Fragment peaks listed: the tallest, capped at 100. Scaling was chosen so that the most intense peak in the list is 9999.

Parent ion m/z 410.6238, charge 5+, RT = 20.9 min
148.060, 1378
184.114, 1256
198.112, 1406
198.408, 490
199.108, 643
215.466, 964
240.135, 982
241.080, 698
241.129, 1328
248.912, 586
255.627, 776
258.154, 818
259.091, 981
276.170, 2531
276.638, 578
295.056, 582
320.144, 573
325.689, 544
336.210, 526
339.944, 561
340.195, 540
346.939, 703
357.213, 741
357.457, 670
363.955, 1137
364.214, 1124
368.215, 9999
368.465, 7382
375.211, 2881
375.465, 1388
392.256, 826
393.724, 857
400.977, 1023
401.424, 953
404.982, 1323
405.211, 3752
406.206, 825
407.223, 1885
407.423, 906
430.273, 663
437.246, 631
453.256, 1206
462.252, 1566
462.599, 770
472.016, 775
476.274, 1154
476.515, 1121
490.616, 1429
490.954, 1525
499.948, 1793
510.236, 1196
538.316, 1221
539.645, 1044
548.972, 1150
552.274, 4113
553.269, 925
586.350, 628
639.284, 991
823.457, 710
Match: TRHDEIRKKYGLFKEE - 99%
Chemical formula: C91H145N27O27 | Error: +1.1 ppm | Explained intensity: 31% | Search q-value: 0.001 | Protein match: Pituitary tumor-transforming gene 1 protein-interacting protein (PTTG1IP, P53801) | Residues: 156-171 | Measured neutral mass: 2048.083 Da | Stretches of unproven order: T1-R2, I6-G11, K14-E15
Marked peaks: {"148.060": "y1", "198.112": "b3++", "241.129": "b2-NH3", "255.627": "b4++", "258.154": "b2", "259.091": "y2-H2O", "276.638": "y4++", "320.144": "b5++", "405.211": "internal FKE", "407.223": "p-NH3^5", "407.423": "p-NH3^5 M+1", "462.252": "b11+++", "499.948": "b12+++", "510.236": "b4", "548.972": "b13+++", "552.274": "y4", "639.284": "b5"}

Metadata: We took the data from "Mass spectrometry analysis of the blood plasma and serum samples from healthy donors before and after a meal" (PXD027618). The sample was sourced from Homo sapiens. Healthy donors gave serum before a meal and 3, 5, 7 and 9 h after a meal to follow how microbiota-derived (non-human) peptides in the bloodstream change over time after food intake. Serum peptidomes were searched against a combined human and human-microbiota protein database. Sample details: material: blood serum; clinical group: healthy; extract: endogenous peptides (below 10 kDa ultrafiltrate, C18 desalted). Peptides analyzed as is, no protease digest. Recorded on Q Exactive HF.